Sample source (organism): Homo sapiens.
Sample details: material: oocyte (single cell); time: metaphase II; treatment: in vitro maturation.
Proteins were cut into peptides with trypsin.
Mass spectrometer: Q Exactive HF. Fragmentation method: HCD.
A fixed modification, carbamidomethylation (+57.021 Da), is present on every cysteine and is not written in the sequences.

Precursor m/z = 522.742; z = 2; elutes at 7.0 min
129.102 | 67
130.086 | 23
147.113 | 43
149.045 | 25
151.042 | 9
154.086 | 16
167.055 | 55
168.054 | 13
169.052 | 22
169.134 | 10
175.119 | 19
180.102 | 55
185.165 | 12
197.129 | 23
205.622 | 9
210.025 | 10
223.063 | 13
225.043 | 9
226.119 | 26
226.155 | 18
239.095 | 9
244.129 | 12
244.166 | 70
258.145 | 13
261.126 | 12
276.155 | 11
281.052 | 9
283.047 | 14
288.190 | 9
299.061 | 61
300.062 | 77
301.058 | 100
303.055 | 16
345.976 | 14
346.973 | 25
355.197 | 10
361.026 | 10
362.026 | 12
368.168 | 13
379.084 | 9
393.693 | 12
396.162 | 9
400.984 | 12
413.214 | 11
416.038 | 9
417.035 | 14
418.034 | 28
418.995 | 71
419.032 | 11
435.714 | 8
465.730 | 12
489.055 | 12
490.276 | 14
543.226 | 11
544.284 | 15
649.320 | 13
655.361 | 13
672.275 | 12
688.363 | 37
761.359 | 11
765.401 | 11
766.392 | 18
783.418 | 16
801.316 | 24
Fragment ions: 147.11 [y1] | 244.17 [y2] | 649.32 [y5] | 393.69 [y6^2] | 396.16 [b4] | 543.23 [b5] | 672.28 [b6] | 801.32 [b7] | 129.10 [y1-18] | 130.09 [y1-17] | 226.16 [y2-18] | 355.20 [y3-18] | 368.17 [a4]
Match: SGNHFEEPK (prob. 99%)
Mods: none
Chemical formula: C45H65N13O16
Share of listed intensity explained: 23%
Backbone bonds with an ion: 6 of 8
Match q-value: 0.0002
Source protein: Wee1-like protein kinase 2 (WEE2, P0C1S8)
Measured neutral mass: 1043.469 Da
Residues whose order the peaks leave open: S1-N3